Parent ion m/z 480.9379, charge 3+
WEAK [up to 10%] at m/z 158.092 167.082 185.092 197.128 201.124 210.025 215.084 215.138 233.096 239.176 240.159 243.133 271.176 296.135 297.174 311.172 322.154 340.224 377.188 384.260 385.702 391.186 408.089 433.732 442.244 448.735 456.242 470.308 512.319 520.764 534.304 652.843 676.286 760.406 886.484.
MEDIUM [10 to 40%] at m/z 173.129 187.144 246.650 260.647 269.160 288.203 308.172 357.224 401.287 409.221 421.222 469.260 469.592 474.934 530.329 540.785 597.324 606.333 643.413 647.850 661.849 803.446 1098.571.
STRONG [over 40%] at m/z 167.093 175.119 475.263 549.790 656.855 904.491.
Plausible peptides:
- KTLH(cam)TC(cam)LELLR - 90%
Share of listed intensity explained: 73%; Cleavages seen: 10 of 10; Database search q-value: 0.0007; Protein: Double-strand break repair protein MRE11 (MRE11, P49959); Location: 70-80; Organism: Homo sapiens; Neutral mass: 1439.792 Da; Stretches of unproven order: none
Identified fragments: 656.86 [y10++]; 475.26 [precursor-NH3+++]; 549.79 [y8++]; 904.49 [y7]; 175.12 [y1]; 540.79 [y8-H2O++]; 803.45 [y6]; 530.33 [y4]; 643.41 [y5]; 260.65 [b4-NH3++]; 401.29 [y3]; 647.85 [y10-H2O++]; 474.93 [precursor-H2O+++]; 187.14 [internal-TL-CO]; 606.33 [y9++]; 409.22 [internal-TLH(cam)]; 308.17 [internal-LH(cam)]; 269.16 [b4++]; 597.32 [y9-H2O++]; 1098.57 [y8]; 288.20 [y2]; 391.19 [b6-NH3++]; 296.14 [internal-H(cam)T]; 886.48 [y7-H2O]; 271.18 [y2-NH3]; 520.76 [b8++]; 243.13 [internal-LE]; 158.09 [y1-NH3]; 197.13 [internal-TL-H2O]; 456.24 [b7++]; 215.14 [internal-TL]; 384.26 [y3-NH3]; 311.17 [b5-NH3++]; 512.32 [y4-H2O]

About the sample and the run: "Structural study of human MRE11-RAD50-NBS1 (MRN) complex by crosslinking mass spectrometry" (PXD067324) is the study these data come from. Material from Homo sapiens was analysed. Experimental condition: material: purified recombinant MRN complex with ATM and DNA; strain: Expi293F (expression host); treatment: BS3 crosslinking with 80 bp dsDNA, ATP and ATM; extract: in-gel trypsin digest. The proteins had been digested by trypsin. The mass spectrometer used for acquisition was Orbitrap Exploris 480. Processing: isotope clusters collapsed and converted to charge 1; other peaks left as measured.